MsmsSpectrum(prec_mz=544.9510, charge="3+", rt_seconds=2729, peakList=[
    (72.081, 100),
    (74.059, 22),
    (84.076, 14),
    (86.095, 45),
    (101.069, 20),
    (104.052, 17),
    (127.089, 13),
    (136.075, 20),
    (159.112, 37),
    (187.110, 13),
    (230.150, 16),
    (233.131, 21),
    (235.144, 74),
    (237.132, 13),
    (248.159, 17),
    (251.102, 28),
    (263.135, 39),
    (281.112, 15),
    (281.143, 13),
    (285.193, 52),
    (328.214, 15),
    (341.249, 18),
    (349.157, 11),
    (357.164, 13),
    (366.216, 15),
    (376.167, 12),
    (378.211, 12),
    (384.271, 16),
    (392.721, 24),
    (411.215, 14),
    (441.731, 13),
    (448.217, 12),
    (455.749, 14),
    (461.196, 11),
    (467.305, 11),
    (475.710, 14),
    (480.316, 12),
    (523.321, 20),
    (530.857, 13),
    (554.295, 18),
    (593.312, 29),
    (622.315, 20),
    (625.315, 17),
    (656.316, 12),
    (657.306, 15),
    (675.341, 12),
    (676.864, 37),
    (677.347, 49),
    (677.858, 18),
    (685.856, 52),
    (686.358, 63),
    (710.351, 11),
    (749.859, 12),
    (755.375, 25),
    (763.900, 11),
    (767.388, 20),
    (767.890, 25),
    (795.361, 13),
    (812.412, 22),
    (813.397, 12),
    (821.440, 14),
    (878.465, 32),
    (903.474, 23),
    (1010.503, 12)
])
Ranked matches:
#1 VYQGHAVGPVTFETK	0.99
Modified residues: none
Formula: C75H113N19O22
Monoisotopic mass: 1631.8308 Da
Precursor mass error: +0.3 ppm
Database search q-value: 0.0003
Protein match: Sulfurtransferase (L484_003021, W9R534)
Position in protein: 230-244
Precursor neutral mass: 1631.831 Da
Interpreted peaks:
| m/z | ion |
|---|---|
| 72.081 | imm(V) |
| 74.059 | y1^2+ |
| 101.069 | imm(Q) |
| 136.075 | imm(Y) |
| 230.150 | y2-18 |
| 235.144 | a2 |
| 248.159 | y2 |
| 263.135 | b2 |
| 448.217 | b4 |
| 593.312 | y11^2+ |
| 625.315 | y5 |
| 656.316 | b6 |
| 676.864 | y13-18^2+ |
| 677.347 | y13-17^2+ |
| 685.856 | y13^2+ |
| 686.358 | y13^2+ isotope |
| 755.375 | b7 |
| 767.388 | y14^2+ |
| 767.890 | y14^2+ isotope |
| 812.412 | b8 |
| 821.440 | y7 |
| 878.465 | y8 |

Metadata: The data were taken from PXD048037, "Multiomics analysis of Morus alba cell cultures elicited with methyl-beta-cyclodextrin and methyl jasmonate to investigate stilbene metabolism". In terms of species, the sample is from Morus alba. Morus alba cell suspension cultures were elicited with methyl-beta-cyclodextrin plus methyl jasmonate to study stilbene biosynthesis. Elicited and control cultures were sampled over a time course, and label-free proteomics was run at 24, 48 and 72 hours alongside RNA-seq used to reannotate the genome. Proteins were subjected to digestion with trypsin. Spectra were acquired by CID fragmentation; the instrument was 6550 iFunnel Q-TOF LC/MS.